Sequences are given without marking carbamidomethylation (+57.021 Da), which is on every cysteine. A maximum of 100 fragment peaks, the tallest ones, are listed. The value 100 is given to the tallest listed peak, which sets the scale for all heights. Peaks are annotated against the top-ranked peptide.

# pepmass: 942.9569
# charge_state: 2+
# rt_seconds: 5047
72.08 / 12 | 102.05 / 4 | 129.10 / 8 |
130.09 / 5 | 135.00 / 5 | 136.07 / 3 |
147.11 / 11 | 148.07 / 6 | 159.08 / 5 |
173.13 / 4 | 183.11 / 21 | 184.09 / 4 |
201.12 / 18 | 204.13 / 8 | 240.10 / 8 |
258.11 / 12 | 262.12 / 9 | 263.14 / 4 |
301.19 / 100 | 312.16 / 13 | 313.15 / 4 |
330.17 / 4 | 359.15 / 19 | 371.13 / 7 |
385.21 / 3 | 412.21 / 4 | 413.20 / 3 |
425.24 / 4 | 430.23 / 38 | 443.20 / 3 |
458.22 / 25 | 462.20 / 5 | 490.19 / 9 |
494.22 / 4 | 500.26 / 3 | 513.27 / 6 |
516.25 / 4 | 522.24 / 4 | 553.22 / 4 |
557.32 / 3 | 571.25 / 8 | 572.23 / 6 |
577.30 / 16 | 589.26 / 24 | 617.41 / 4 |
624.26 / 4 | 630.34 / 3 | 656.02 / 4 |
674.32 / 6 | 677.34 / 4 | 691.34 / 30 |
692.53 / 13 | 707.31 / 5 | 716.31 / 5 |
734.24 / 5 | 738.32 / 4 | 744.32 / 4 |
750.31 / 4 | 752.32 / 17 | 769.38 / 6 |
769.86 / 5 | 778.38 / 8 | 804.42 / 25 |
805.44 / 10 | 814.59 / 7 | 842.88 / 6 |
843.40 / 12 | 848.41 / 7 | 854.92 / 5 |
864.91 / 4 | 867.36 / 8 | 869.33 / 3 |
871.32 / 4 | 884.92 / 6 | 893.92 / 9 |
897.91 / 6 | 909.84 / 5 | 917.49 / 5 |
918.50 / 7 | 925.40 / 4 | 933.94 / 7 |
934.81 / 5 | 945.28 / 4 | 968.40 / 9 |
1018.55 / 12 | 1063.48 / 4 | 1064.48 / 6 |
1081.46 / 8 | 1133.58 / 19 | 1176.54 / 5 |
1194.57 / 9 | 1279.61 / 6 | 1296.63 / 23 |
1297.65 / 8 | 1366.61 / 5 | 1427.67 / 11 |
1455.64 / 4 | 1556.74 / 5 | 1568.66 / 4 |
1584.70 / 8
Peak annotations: Imm-V 72.08, Imm-E 102.05, y1-H2O 129.10, y1-NH3 130.09, Imm-Y 136.07, y1 147.11, a2 173.13, b2-H2O 183.11, b2 201.12, y2 204.13, internal EQ-H2O 240.10, internal EQ 258.11, y3 301.19, b3-H2O 312.16, b3 330.17, y4-H2O 412.21, y4-NH3 413.20, y4 430.23, b4 458.22, internal TEQM 490.19, b5-H2O 571.25, b5-NH3 572.23, y5 577.30, b5 589.26, y6-NH3 674.32, y6 691.34, b6 752.32, y13-H2O++ 769.38, y13-NH3++ 769.86, y13++ 778.38, y7 804.42, y14++ 842.88, b7 867.36, y15-NH3++ 884.92, y8 917.49, prec-H2O++ 933.94, b8 968.40, y9 1018.55, b9-H2O 1063.48, b9-H2O isotope 1064.48, b9 1081.46, y10 1133.58, b10-H2O 1176.54, b10 1194.57, y11-NH3 1279.61, y11 1296.63, y12 1427.67, b13 1584.70
Top hit: VTEQMYDTLINFEPGK (almost certain)
Monoisotopic mass: 1883.8975 Da | Intensity explained: 68% | Cleavages seen: 14 of 15 | Protein: ABC transporter substrate-binding protein (oppA, I3R270) | Location: 88-103 | Taxon: Haloferax mediterranei | Precursor neutral mass: 1883.899 Da

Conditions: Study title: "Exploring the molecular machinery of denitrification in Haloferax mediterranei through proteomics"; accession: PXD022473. The biological material was derived from Haloferax mediterranei ATCC 33500. Sample details: strain: R-4 (ATCC 33500); material: membrane fraction (detergent micelles); genotype: wild type; treatment: anaerobic with 50 mM nitrate (denitrifying); time: 6 days anaerobic incubation; medium: 20% salt water with 0.5% yeast extract; extract: Triton X-100 solubilised membrane proteins; method: reversed-phase peptide LC, positive ESI QTOF, Auto MS/MS. Proteolytic enzyme: trypsin. The technique used to fragment the peptides was CID.